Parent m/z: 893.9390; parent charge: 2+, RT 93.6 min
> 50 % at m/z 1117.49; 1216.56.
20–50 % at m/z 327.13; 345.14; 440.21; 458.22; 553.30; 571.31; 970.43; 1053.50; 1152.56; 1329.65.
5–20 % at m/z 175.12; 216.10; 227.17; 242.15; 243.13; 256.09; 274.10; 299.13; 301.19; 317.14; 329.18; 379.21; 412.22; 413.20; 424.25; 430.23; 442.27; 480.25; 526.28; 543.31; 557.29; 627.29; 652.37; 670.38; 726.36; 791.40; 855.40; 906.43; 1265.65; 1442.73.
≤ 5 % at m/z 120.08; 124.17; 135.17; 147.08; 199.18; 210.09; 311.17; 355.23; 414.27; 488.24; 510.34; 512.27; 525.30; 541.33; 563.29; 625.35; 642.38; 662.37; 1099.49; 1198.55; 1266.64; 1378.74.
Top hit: ESGALLVFDEVM(+15.99)TGFR
Confidence in the match: firm
PTMs: oxidation on M12
Molecular formula: C79H123N19O26S
Monoisotopic mass: 1785.8607 Da
Precursor mass error: +1.5 ppm
Intensity explained: 84%
Bond coverage: 12 of 15
Residues whose order the peaks leave open: E1-G3, G14-F15
Ion assignments:
120.08 imm. F
175.12 y1
199.18 int. LL-28
216.10 int. SGA
227.17 int. LL
242.15 int. GAL
256.09 b3-18
274.10 b3
317.14 a4
327.13 b4-18
329.18 int. SGAL
345.14 b4
355.23 int. GALL
379.21 y3
430.23 a5
440.21 b5-18
458.22 b5
480.25 y4
543.31 a6
553.30 b6-18
563.29 y5-64
571.31 b6
627.29 y5
642.38 a7
652.37 b7-18
670.38 b7
726.36 y6
791.40 y7-64
855.40 y7
906.43 y8-64
970.43 y8
1053.50 y9-64
1099.49 y9-18
1117.49 y9
1152.56 y10-64
1198.55 y10-18
1216.56 y10
1265.65 y11-64
1329.65 y11
1378.74 y12-64
1442.73 y12

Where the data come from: The sample was taken from Marchantia polymorpha. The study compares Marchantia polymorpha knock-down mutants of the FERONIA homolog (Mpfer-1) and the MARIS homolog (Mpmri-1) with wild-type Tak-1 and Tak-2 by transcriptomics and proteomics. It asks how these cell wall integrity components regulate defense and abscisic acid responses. Recorded for this sample: run type: fraction series; material: thallus with rhizoids; pooled conditions: Tak-1, Tak-2, Mpfer-1, Mpmri-1; extract: strong cation exchange fractionation; fraction: SCX fraction 8. Digestion was done with trypsin. Instrument: Q Exactive Plus, HCD.